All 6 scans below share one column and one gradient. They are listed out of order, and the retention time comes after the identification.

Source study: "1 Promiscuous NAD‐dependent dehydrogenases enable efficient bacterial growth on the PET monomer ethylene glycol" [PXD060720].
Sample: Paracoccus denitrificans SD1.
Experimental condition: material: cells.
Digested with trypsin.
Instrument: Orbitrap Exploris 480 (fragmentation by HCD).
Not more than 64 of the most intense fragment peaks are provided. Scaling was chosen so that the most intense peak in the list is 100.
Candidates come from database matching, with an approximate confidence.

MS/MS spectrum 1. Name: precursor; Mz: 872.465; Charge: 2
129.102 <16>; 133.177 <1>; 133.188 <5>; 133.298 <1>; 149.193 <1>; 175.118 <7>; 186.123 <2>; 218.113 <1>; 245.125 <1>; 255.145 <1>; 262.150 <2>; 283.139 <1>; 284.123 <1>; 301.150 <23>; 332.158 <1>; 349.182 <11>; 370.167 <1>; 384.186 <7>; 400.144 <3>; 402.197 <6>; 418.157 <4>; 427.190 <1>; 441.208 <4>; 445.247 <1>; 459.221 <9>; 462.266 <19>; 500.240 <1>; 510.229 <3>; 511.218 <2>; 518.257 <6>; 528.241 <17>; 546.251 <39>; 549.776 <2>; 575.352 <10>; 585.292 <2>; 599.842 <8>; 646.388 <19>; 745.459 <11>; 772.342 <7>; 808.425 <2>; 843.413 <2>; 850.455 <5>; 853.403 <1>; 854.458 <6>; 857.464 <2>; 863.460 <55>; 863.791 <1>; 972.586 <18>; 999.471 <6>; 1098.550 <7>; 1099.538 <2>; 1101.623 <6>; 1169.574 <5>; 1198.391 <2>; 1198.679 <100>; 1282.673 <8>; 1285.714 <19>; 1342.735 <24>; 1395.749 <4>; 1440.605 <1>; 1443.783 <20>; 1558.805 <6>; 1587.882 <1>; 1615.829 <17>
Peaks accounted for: 175.118 [y1]; 186.123 [b2]; 245.125 [y2-17]; 262.150 [y2]; 283.139 [b3-18]; 284.123 [b3-17]; 301.150 [b3]; 332.158 [y3-17]; 349.182 [y3]; 384.186 [b4-18]; 402.197 [b4]; 441.208 [b5-18]; 459.221 [b5]; 462.266 [y4]; 500.240 [b10^2]; 518.257 [a6]; 528.241 [b6-18]; 546.251 [b6]; 549.776 [b11^2]; 575.352 [y5]; 585.292 [b12^2]; 599.842 [y11^2]; 646.388 [y6]; 745.459 [y7]; 772.342 [b8]; 808.425 [y16^2]; 853.403 [b9-18]; 863.460 [p-18^2]; 972.586 [y9]; 999.471 [b10]; 1098.550 [b11]; 1101.623 [y10]; 1169.574 [b12]; 1198.679 [y11]; 1282.673 [b13]; 1285.714 [y12]; 1342.735 [y13]; 1395.749 [b14]; 1443.783 [y14]; 1558.805 [y15]; 1615.829 [y16]
Call: KGDTGSPEVQVAILSSR
Est. probability: 99%
RT (min): 49.4

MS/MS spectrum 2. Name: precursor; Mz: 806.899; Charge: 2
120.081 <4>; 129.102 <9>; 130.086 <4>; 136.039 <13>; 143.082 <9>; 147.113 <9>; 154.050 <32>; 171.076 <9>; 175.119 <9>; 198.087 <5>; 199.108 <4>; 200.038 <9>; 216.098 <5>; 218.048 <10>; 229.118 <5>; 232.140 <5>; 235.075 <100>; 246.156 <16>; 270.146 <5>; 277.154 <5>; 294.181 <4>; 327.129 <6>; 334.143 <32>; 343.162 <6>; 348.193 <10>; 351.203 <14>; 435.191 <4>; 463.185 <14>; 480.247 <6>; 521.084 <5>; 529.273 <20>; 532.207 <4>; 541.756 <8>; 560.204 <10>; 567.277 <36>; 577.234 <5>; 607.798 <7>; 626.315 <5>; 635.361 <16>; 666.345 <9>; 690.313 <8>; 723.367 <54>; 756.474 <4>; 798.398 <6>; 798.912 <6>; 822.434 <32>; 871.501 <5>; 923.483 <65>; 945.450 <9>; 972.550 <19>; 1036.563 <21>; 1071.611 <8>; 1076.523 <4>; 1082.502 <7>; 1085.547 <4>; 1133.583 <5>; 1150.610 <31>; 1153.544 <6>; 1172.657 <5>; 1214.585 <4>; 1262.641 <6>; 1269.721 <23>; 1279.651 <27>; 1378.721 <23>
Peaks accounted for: 120.081 [imm. F]; 129.102 [y1-18]; 130.086 [y1-17]; 147.113 [y1]; 171.076 [b2-64]; 229.118 [int VE]; 235.075 [b2]; 270.146 [b3-64]; 277.154 [y2-17]; 294.181 [y2]; 334.143 [b3]; 343.162 [int VEN]; 351.203 [y3]; 435.191 [a4]; 463.185 [b4]; 480.247 [y4]; 560.204 [b5-17]; 567.277 [y5]; 577.234 [b5]; 626.315 [b6-64]; 666.345 [y6]; 690.313 [b6]; 723.367 [y7]; 822.434 [y8]; 923.483 [y9]; 1036.563 [y10]; 1133.583 [y11-17]; 1150.610 [y11]; 1279.651 [y12]; 1378.721 [y13]
Call: SM[Oxidation]VENLTVGVSEGFK
Est. probability: 99%
RT (min): 57.3

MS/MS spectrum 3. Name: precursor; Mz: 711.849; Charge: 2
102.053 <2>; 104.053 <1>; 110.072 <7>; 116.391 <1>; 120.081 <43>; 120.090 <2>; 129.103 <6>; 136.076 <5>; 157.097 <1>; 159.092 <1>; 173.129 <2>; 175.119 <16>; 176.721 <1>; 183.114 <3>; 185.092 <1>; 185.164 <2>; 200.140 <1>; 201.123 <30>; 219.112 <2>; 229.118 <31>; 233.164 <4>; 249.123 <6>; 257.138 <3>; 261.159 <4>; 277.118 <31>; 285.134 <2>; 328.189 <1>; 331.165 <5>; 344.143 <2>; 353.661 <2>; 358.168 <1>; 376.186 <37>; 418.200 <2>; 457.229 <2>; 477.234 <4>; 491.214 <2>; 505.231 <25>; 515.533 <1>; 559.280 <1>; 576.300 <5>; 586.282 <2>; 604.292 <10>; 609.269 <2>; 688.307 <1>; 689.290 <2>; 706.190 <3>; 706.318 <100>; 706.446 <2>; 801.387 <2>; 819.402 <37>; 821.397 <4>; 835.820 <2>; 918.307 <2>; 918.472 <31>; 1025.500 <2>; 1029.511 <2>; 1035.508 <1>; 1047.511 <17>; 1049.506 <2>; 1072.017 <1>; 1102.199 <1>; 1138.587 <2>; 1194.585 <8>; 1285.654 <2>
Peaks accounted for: 104.053 [imm. M]; 120.081 [imm. F]; 157.097 [int PS-28]; 175.119 [y1]; 185.092 [int PS]; 201.123 [a2]; 229.118 [b2]; 233.164 [int LF-28]; 249.123 [int FE-28]; 261.159 [int LF]; 277.118 [int FE]; 353.661 [y6^2]; 376.186 [b3]; 477.234 [a4]; 505.231 [b4]; 576.300 [a5]; 586.282 [b5-18]; 604.292 [b5]; 609.269 [y5]; 688.307 [y6-18]; 689.290 [y6-17]; 706.318 [y6]; 801.387 [y7-18]; 819.402 [y7]; 918.472 [y8]; 1029.511 [y9-18]; 1047.511 [y9]; 1194.585 [y10]
Call: DLFEVIPSMTDR
Est. probability: 99%
RT (min): 86.5

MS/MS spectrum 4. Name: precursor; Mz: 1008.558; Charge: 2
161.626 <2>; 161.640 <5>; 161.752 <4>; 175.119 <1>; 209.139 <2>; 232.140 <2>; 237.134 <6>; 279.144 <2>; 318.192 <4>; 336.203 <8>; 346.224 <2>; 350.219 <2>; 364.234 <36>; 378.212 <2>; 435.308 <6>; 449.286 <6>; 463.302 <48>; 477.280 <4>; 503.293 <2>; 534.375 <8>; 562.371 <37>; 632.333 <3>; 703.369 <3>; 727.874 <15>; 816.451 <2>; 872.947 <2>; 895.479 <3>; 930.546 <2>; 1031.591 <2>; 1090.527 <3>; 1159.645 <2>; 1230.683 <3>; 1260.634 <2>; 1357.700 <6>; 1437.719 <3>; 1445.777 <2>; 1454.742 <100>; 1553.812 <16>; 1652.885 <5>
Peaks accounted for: 175.119 [y1]; 209.139 [int HV-28]; 237.134 [int HV]; 336.203 [int HVV]; 346.224 [b3-18]; 350.219 [int IHV]; 364.234 [b3]; 435.308 [a4]; 449.286 [int IHVV]; 463.302 [b4]; 503.293 [y5]; 534.375 [a5]; 562.371 [b5]; 632.333 [y6]; 727.874 [y15^2]; 895.479 [y18^2]; 1090.527 [y11]; 1260.634 [y13]; 1437.719 [y15-17]; 1454.742 [y15]; 1553.812 [y16]; 1652.885 [y17]
Call: LIHVVPPAVAQAGMETGVAR
Est. probability: 99%
RT (min): 64.7

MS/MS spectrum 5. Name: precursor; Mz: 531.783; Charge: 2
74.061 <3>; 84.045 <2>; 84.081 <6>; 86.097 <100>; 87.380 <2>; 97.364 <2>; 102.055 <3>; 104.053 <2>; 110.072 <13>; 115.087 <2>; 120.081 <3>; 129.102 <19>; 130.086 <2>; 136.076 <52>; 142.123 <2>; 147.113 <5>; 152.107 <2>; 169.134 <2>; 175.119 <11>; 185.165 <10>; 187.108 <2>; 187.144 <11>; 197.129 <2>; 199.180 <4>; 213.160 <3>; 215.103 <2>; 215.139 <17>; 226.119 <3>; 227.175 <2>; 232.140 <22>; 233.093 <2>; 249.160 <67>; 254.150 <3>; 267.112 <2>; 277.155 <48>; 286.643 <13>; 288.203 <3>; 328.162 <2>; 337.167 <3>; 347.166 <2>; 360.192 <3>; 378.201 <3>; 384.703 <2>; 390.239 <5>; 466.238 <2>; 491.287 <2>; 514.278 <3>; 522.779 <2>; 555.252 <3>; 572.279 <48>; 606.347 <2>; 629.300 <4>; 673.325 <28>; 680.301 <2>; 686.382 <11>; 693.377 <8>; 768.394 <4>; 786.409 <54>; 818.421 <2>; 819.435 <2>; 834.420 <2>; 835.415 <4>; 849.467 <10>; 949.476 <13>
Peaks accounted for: 74.061 [imm. T]; 84.045 [imm. Q-17]; 86.097 [imm. L/I]; 136.076 [imm. Y]; 175.119 [y1]; 187.144 [int LT-28]; 197.129 [int LT-18]; 215.139 [int LT]; 226.119 [int PQ]; 232.140 [y2]; 249.160 [a2]; 277.155 [b2]; 286.643 [y5^2]; 328.162 [y6-18^2]; 337.167 [y6^2]; 347.166 [y3]; 360.192 [int YLT-18]; 378.201 [int YLT]; 384.703 [y7-18^2]; 390.239 [b3]; 466.238 [y8-18^2]; 491.287 [b4]; 522.779 [p-18^2]; 555.252 [y5-17]; 572.279 [y5]; 673.325 [y6]; 768.394 [y7-18]; 786.409 [y7]; 949.476 [y8]
Call: IYLTPQDGR
Est. probability: 99%
RT (min): 29.4

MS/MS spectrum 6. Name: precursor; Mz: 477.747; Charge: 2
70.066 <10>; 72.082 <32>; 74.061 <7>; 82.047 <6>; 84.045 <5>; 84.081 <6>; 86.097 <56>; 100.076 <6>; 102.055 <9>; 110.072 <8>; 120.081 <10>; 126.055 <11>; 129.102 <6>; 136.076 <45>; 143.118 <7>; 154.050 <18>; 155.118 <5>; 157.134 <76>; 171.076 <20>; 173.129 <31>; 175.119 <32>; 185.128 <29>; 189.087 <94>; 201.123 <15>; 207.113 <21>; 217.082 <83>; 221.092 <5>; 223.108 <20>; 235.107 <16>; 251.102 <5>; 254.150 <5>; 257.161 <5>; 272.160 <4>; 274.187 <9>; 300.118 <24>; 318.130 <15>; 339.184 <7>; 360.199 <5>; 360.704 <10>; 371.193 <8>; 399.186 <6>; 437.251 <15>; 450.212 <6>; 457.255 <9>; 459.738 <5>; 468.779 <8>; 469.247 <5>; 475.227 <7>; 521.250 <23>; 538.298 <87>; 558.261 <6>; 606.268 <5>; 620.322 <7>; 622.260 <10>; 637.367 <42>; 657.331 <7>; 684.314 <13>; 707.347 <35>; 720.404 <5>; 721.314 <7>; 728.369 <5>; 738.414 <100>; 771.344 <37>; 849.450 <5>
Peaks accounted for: 72.082 [imm. V]; 74.061 [imm. T]; 84.045 [imm. E-18]; 102.055 [imm. E]; 136.076 [imm. Y]; 173.129 [int TV-28]; 175.119 [y1]; 189.087 [a2]; 201.123 [int TV]; 217.082 [b2]; 257.161 [y2-17]; 274.187 [y2]; 300.118 [b3-18]; 318.130 [b3]; 360.704 [y6-18^2]; 399.186 [b4-18]; 437.251 [y3]; 538.298 [y4]; 637.367 [y5]; 720.404 [y6-18]; 738.414 [y6]; 849.450 [y7-18]
Call: SETVTYVR
Est. probability: 99%
Further peaks fit a co-eluting peptide: ALSYAM[Oxidation]QR (2+), giving 185.128 [b2]; 272.160 [b3]; 450.212 [y3]; 521.250 [y4]; 684.314 [y5]; 771.344 [y6]
RT (min): 19.7